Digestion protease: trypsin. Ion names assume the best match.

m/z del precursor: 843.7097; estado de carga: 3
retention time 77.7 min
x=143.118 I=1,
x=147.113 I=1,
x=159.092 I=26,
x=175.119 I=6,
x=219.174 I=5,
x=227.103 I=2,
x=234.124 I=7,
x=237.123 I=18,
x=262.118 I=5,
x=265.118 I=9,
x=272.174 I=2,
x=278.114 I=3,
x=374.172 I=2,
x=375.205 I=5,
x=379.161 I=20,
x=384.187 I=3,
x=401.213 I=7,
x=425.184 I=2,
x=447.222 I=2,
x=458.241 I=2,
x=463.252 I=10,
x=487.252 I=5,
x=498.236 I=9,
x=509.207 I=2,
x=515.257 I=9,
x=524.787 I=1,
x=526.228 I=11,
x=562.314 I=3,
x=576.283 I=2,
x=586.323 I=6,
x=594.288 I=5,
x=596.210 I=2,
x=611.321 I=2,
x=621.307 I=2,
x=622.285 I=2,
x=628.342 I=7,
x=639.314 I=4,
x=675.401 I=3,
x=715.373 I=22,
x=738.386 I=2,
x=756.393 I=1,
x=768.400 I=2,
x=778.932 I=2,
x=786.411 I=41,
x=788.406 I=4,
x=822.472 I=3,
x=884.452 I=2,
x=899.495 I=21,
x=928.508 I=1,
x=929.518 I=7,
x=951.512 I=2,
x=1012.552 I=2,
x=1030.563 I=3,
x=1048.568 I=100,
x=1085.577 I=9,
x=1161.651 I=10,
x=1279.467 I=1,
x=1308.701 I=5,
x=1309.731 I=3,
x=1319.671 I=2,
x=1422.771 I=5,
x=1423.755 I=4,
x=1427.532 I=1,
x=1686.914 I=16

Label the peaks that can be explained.
175.119 is y1+, 401.213 is y3+, 515.257 is y4+, 628.342 is y5+, 715.373 is y6+, 786.411 is y7+, 899.495 is y8+, 1085.577 is y9+, 1319.671 is y11+, 596.210 is b5+, 384.187 is y3-NH3+, 498.236 is y4-NH3+, 611.321 is y5-NH3+, 768.400 is y7-H2O+, 1279.467 is b11-H2O+, 1427.532 is b12-NH3+, 458.241 is internal-WLAS, 159.092 is W immonium

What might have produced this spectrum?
{"GTC[Carbamidomethyl]NYYSNSYSFWLASLNPER": "secure"}
Likely co-fragmented peptide: TYNFLPEFLVSTQK (2+, m/z 843.94): 147.113 is y1+, 265.118 is b2+, 379.161 is b3+, 463.252 is y4+, 526.228 is b4+, 639.314 is b5+, 675.401 is y6+, 822.472 is y7+, 951.512 is y8+, 1048.568 is y9+, 1161.651 is y10+, 1422.771 is y12+